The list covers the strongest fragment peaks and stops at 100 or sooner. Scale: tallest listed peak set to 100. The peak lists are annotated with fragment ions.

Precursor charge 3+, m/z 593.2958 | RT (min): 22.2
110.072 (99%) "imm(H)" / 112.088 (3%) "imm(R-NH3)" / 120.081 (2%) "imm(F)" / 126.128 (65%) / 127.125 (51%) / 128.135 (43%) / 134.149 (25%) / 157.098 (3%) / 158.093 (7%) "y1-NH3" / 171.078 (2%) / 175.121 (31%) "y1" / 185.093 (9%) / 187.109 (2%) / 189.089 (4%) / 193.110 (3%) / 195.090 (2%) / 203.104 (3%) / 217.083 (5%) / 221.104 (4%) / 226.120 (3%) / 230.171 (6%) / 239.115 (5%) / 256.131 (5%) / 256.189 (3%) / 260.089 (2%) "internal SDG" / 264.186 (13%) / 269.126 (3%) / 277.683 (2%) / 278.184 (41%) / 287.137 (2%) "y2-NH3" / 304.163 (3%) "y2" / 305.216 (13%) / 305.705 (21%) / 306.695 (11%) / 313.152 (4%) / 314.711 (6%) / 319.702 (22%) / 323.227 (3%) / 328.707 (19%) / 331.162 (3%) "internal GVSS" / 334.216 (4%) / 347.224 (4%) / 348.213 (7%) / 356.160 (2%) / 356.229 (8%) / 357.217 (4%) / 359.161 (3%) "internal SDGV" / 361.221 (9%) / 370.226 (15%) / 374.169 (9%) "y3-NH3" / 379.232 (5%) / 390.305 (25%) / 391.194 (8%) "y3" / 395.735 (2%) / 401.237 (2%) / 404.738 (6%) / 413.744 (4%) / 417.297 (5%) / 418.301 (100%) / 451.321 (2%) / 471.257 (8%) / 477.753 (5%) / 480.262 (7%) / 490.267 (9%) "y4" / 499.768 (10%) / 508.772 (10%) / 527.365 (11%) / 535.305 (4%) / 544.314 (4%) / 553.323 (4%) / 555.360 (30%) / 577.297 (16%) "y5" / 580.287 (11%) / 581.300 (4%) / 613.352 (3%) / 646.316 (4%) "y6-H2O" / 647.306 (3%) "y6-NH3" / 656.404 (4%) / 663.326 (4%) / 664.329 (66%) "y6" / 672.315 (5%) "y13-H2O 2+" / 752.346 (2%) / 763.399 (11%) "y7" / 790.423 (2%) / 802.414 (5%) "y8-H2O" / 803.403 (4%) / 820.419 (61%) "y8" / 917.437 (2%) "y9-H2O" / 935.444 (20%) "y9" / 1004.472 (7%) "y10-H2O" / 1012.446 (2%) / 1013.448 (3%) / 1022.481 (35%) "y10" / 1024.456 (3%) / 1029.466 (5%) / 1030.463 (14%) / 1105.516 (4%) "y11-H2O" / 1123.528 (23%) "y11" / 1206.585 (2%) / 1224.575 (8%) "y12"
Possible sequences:
* FRIHTTSDGVSSVSER (0.90)
Modified residues: none
Monoisotopic mass: 1776.8755 Da
Mass error: -5.6 ppm
Bonds covered: 12 of 15
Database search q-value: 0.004
Organism: Mus musculus
Measured neutral mass: 1776.866 Da
Residues the ladder does not order: F1-H4

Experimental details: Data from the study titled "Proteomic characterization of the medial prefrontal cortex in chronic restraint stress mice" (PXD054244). The biological source of the sample is Mus musculus. Sample conditions: material: medial prefrontal cortex. Enzyme: trypsin. Instrument of acquisition: Orbitrap Fusion Lumos.